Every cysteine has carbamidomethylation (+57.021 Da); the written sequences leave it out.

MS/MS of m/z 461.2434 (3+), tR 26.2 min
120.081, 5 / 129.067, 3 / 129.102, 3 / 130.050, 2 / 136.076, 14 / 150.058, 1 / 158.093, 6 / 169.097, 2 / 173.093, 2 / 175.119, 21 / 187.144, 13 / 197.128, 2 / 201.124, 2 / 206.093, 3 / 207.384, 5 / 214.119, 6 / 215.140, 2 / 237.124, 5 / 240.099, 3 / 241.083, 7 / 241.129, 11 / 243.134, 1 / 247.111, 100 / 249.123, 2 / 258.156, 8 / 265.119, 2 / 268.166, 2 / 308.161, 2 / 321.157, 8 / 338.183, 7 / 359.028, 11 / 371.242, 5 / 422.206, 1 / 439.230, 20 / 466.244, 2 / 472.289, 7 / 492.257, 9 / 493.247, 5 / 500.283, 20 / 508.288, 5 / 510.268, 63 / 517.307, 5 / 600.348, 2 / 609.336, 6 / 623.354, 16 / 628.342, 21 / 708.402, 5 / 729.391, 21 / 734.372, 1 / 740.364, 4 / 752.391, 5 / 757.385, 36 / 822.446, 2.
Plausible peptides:
1) PVYNAEVVTAYR	95%
2) PVYNAEVVATYR	5%
The peaks leave doubt about the order of one residue pair.
PTMs: none | Theoretical neutral mass: 1380.7038 Da | Bond coverage: 6 of 11 | Taxon: Homo sapiens | Measured neutral mass: 1380.708 Da | Termini: one end was not made by the enzyme
Explained peaks, assuming the first:
136.076  Y immonium
158.093  y(1)-NH3
175.119  y(1)
197.128  b(2)
321.157  y(2)-NH3
338.183  y(2)
492.257  y(4)-H2O
510.268  y(4)
609.336  y(5)
708.402  y(6)

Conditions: This sample is of Homo sapiens origin. Experimental condition: strain: Hep3B; material: nuclear extract; genotype: stable Flag-OTUD5 overexpression; treatment: bait: Flag-OTUD5; medium: DMEM with 10% FBS; extract: anti-Flag M2 immunoprecipitation. Digestion protease: trypsin. Which instrument and fragmentation? Q Exactive HF and HCD.